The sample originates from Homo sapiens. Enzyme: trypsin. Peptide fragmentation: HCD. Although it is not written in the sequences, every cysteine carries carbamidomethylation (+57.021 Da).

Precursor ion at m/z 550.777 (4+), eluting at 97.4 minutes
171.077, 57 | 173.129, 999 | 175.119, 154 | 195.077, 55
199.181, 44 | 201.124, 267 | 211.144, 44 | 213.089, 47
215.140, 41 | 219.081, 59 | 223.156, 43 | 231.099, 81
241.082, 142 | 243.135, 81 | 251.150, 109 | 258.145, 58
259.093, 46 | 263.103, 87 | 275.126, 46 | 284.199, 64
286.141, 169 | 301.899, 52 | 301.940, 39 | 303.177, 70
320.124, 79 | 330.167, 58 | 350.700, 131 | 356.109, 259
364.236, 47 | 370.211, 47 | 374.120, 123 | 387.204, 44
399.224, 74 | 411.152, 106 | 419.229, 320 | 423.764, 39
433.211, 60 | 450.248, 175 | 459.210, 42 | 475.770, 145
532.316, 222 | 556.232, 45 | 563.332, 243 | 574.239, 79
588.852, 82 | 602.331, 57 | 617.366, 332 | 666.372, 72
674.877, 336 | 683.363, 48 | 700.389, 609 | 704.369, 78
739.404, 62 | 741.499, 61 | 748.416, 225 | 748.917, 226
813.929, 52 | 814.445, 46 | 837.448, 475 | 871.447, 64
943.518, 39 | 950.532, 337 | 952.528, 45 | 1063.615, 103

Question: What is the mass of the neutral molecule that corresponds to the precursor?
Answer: 2199.079 Da, which is the difference m/z − 1.00728 multiplied by 4.

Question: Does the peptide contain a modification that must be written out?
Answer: Modifications to report: none.

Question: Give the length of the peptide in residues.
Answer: 18 residues long.

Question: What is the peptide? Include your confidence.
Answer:
1) SLEEDMFDGLILHHLFQR: 99%

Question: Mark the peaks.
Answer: [(173.13, "a2"), (700.39, "y5"), (837.45, "y6"), (950.53, "y7"), (674.88, "y11^2+"), (617.37, "y10^2+"), (419.23, "y6^2+"), (201.12, "b2"), (356.11, "internal-EED-H2O"), (563.33, "y4"), (748.92, "y12^2+ iso1"), (748.42, "y12^2+"), (532.32, "y8^2+"), (450.25, "y3"), (286.14, "internal-DGL"), (175.12, "y1"), (475.77, "y7^2+"), (241.08, "internal-EE-H2O"), (350.70, "y5^2+"), (374.12, "internal-EED"), (251.15, "internal-LH"), (1063.62, "y8"), (263.10, "internal-FD"), (588.85, "y9^2+"), (243.14, "internal-LE"), (231.10, "internal-EE-CO"), (320.12, "internal-FDG"), (574.24, "b5"), (399.22, "internal-DGLI"), (666.37, "y11-NH3^2+"), (303.18, "y2"), (284.20, "internal-GLI"), (871.45, "y14^2+"), (739.40, "y12-H2O^2+"), (433.21, "internal-FDGL"), (330.17, "b3"), (813.93, "y13^2+"), (683.36, "y5-NH3"), (364.24, "internal-ILH"), (259.09, "internal-EE"), (275.13, "internal-HH"), (556.23, "b5-H2O"), (223.16, "internal-LH-CO"), (459.21, "b4"), (215.14, "internal-LE-CO")]

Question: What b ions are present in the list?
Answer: b2, b3, b4 and b5.

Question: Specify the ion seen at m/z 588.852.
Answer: m/z 588.852: y9^2+, the last 9 residues (LILHHLFQR), charge 2+.

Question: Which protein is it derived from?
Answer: Gamma-parvin (PARVG, Q9HBI0), residues 67 to 84.

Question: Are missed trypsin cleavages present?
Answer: The peptide contains none.